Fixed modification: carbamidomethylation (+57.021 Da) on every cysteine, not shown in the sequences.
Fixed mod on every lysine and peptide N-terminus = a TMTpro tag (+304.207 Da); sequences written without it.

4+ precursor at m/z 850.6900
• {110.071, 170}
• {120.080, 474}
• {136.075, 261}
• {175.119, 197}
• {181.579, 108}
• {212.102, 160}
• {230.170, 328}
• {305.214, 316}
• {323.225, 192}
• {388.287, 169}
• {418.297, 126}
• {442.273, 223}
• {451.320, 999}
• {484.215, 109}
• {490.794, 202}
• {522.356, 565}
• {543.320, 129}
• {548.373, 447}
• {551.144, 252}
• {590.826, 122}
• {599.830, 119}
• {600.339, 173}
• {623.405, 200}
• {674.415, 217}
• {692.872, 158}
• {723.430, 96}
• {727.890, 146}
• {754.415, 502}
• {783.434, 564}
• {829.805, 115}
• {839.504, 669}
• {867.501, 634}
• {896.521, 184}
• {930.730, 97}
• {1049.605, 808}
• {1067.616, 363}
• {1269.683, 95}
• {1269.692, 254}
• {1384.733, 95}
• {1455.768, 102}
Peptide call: HTGPGILSMANAGPNTNGSQFFICTAK
Reliability: very high, 99%
Formula: C136[13C]14H237N37[15N]4O44S2
Theoretical neutral mass: 3398.7361 Da
Precursor mass error: -1.5 ppm
Cleavages seen: 15 of 26
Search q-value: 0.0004
Source protein: Peptidyl-prolyl cis-trans isomerase A (Ppia, P17742)
Measured neutral mass: 3398.731 Da
Assigned peaks: [(451.320, "y1"), (1049.605, "b8-H2O"), (839.504, "a6"), (867.501, "b6"), (522.356, "y2"), (783.434, "y4"), (754.415, "b5"), (120.080, "Imm-F"), (1067.616, "b8"), (305.214, "tag ion"), (1269.692, "b10"), (442.273, "b1"), (490.794, "b7²⁺"), (623.405, "y3"), (896.521, "y5"), (600.339, "b3"), (110.071, "Imm-H"), (212.102, "int. PN"), (727.890, "b12²⁺"), (543.320, "b2"), (590.826, "b9-H2O²⁺"), (599.830, "b9²⁺"), (484.215, "int. PNTNG")]

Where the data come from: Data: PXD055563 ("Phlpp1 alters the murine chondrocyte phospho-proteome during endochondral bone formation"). The sample under study is from Mus musculus. Recorded for this sample: material: chondrocytes; extract: total protein (unenriched); fraction: 04. Cleavage enzyme: trypsin. The mass spectrometer was Orbitrap Fusion Lumos.